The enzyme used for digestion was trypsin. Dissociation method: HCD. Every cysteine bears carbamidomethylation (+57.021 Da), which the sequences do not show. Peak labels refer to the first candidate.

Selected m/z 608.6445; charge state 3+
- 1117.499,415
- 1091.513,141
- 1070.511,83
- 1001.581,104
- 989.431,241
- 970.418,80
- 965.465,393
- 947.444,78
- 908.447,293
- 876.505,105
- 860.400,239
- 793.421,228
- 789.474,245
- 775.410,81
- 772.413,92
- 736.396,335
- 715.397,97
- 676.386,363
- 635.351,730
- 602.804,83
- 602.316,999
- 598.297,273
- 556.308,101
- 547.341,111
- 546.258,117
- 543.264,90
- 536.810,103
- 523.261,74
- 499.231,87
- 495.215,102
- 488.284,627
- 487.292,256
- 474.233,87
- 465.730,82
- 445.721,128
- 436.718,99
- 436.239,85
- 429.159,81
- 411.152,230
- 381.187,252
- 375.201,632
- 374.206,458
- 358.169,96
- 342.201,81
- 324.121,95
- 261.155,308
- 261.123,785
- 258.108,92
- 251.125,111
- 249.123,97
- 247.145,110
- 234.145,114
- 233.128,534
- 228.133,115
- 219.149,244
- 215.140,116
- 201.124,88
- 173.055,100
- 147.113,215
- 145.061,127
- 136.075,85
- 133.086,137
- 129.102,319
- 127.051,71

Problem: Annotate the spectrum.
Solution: 147.113 -> y1, 261.155 -> y2, 375.201 -> y3, 488.284 -> y4, 635.351 -> y5, 736.396 -> y6, 793.421 -> y7, 908.447 -> y8, 965.465 -> y9, 261.123 -> b2, 374.206 -> b3, 487.292 -> b4, 602.316 -> b5, 715.397 -> b6, 772.413 -> b7, 129.102 -> y1-H2O, 358.169 -> y3-NH3, 775.410 -> y7-H2O, 445.721 -> y8-H2O++, 474.233 -> y9-H2O++, 1091.513 -> y11-H2O, 546.258 -> y11-H2O++, 602.804 -> y12-H2O++, 1070.511 -> b11-H2O, 233.128 -> a2, 127.051 -> internal GS-H2O, 145.061 -> internal GS, 173.055 -> internal GN[Deamidated], 228.133 -> internal LN, 249.123 -> internal TF, 342.201 -> internal IID, 136.075 -> Imm-Y

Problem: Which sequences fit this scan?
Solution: PYIIDLGSGN[Deamidated]GTFLNNK
Reliability: very high

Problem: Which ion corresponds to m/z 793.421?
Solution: Assignment for m/z 793.421: y7, i.e. the last 7 residues (GTFLNNK), charge 1+.

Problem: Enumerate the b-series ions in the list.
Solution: b2, b3, b4, b5, b6 and b7.

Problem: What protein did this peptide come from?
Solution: Smad nuclear-interacting protein 1 (SNIP1, Q8TAD8), residues 326 to 342.

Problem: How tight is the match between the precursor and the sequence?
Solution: The calculated m/z is 608.6440, so the error is +0.8 ppm.